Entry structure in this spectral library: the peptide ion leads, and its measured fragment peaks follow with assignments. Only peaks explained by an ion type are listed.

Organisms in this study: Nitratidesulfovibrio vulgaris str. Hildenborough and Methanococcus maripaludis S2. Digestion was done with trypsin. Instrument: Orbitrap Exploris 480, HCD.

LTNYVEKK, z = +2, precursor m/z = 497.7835
129.102,981 <y1-18>
130.086,580 <y1-17>
136.076,82 <imm Y>
147.113,1000 <y1>
187.144,468 <a2>
197.129,70 <b2-18>
215.139,267 <b2>
275.207,293 <y2>
311.173,72 <b3-18>
377.184,76 <NYV internal>
379.162,68 <TNY internal>
386.240,110 <y3-18>
390.718,96 <y6^2+>
404.250,140 <y3>
441.241,351 <y7^2+>
464.252,61 <a4>
492.246,65 <b4>
503.319,258 <y4>
666.382,318 <y5>
763.404,134 <y6-17>
780.426,963 <y6>
863.464,62 <y7-18>
864.452,107 <y7-17>
881.473,774 <y7>
P(correct): 99%

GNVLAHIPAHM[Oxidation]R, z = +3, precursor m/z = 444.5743
110.072,234 <imm H>
144.077,38 <a2>
155.046,151 <b2-17>
172.072,469 <b2>
175.120,100 <y1>
243.146,49 <a3>
254.113,38 <b3-17>
271.141,99 <b3>
282.158,35 <y5-64^2+>
314.156,97 <y5^2+>
322.189,560 <LAH internal>
421.258,75 <VLAH internal>
435.275,84 <LAHI internal>
438.901,40 <precursor-17^3+>
439.229,111 <y7^2+>
442.748,78 <y8-64^2+>
459.218,43 <y3>
474.748,154 <y8^2+>
499.292,86 <y9-64^2+>
531.290,168 <y9^2+>
548.825,58 <y10-64^2+>
563.307,748 <y5-64>
580.823,92 <y10^2+>
627.306,1000 <y5>
740.392,171 <y6>
P(correct): 99%